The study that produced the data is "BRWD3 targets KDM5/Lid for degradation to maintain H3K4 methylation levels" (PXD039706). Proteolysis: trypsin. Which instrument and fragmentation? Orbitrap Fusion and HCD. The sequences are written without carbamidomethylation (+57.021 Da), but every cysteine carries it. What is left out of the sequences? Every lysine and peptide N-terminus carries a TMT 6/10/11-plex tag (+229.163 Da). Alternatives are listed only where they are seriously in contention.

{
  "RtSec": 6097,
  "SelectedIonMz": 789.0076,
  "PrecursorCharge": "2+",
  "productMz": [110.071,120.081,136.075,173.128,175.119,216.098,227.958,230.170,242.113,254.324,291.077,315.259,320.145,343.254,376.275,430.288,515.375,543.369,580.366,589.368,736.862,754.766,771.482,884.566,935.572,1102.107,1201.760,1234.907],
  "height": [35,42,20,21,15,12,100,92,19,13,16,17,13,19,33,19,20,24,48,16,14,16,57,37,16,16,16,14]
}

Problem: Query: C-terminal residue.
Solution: Lysine, symbol K.

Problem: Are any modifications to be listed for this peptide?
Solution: None.

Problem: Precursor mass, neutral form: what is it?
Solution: 1576.001 Da, from (m/z − 1.00728) × 2.

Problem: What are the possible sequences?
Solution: LSLVEILGFK (prob. 99%)

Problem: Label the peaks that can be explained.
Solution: imm(F) = 120.08 | tag ion = 230.17 | a1 = 315.26 | b1 = 343.25 | y1 = 376.28 | b2 = 430.29 | a3 = 515.38 | b3 = 543.37 | y3 = 580.37 | b5 = 771.48 | b6 = 884.57 | y6 = 935.57